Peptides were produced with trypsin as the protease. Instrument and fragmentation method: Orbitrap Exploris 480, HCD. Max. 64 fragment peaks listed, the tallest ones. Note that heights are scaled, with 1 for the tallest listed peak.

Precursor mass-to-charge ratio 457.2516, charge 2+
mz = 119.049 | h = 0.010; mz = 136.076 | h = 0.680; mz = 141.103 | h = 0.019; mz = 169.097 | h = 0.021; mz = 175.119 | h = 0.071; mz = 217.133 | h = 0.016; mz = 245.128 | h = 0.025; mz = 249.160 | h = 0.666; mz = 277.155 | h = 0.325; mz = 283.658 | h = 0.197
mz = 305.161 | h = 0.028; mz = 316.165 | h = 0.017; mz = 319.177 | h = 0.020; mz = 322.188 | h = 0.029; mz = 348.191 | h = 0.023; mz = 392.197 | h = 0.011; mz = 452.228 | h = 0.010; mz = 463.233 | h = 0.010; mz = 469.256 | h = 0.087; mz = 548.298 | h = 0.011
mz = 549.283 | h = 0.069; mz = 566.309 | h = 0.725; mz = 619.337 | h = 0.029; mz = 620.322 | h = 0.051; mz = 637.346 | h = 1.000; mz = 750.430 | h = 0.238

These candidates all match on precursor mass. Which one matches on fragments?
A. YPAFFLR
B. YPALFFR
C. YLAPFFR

Answer: C
Matched fragment ions of the b and y series: 2 for A, 4 for B and 10 for C.

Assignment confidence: very strong
Ion assignments:
136.08  Imm-Y
141.10  int AP-CO
169.10  int AP
175.12  y1+
217.13  int PF-CO
245.13  int PF
249.16  a2+
277.16  b2+
283.66  y4++
305.16  y2-NH3+
316.17  int APF
319.18  y5++
322.19  y2+
348.19  b3+
392.20  int PFF
452.23  y3-NH3+
463.23  int APFF
469.26  y3+
548.30  y4-H2O+
549.28  y4-NH3+
566.31  y4+
620.32  y5-NH3+
637.35  y5+
750.43  y6+